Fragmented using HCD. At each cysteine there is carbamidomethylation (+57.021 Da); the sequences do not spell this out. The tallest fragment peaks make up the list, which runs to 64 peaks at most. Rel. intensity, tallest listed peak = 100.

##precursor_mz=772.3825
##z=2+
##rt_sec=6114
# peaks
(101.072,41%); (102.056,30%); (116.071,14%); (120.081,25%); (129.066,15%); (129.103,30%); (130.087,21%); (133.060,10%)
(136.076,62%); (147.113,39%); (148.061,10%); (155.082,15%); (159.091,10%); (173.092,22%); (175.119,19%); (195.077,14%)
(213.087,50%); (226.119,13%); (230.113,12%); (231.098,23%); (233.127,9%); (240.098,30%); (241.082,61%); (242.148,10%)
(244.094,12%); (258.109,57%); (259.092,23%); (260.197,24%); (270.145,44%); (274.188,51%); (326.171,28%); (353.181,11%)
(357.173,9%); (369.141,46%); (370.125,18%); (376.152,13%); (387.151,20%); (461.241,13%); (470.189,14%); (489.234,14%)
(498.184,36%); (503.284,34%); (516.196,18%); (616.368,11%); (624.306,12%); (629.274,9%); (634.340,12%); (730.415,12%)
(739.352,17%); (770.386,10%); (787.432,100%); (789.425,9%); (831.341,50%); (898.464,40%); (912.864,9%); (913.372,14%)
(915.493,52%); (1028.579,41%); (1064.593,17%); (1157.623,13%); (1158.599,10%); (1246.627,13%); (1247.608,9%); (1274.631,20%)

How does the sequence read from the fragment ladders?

The precursor is at m/z 772.3825, its charge is 2+, and its neutral mass is 1542.750 Da.

Reading the y ions from the C-terminus, with water plus a proton (19.018) as the start:
y1 147.113: +128.095 = K
y2 260.197: +113.084 = L/I
y4 503.284: +243.087 = a gap that fits D + Q, or E + N, or G + W (order open)
y5 616.368: +113.084 = L/I
y6 730.415: +114.047 = N
y7 787.432: +57.017 = G
y8 915.493: +128.061 = Q
y9 1028.579: +113.086 = L/I
y10 1157.623: +129.044 = possibly E
End of the y ladder to MH+: 386.13 = residues not identified by this step

b series from the N-terminal end, starting value H+ (1.007):
b2 259.092: +258.085 = possibly E + E
b3 387.151: +128.059 = Q
b4 516.196: +129.045 = possibly E
b5 629.274: +113.078 = L/I

Combined: <258.085>Q<129.045>LQGNL<243.087>LK. These steps give only the mass of each gap. L is written for L/I.

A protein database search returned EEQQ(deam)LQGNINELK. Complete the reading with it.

Gap 258.085 -> EE (258.085)
Gap 129.045 -> Q(deam) (129.043)
Gap 243.087 -> NE (243.086)
The whole peptide comes to 1542.753 Da, against 1542.750 measured.

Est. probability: 99%
Fragment ions:
imm Q 101.07
a1 102.06
y1-18 129.10
y1-17 130.09
y1 147.11
EQ-28 internal 230.11
a2 231.10
EQ-18 internal 240.10
b2-18 241.08
LQ internal 242.15
NE internal 244.09
EQ internal 258.11
b2 259.09
y2 260.20
b3-18 369.14
b3-17 370.13
b3 387.15
b4-18 498.18
y4 503.28
b4 516.20
y5 616.37
b5 629.27
y11-18(2+) 634.34
y6 730.42
y7 787.43
y8-17 898.46
y8 915.49
y9 1028.58
y10 1157.62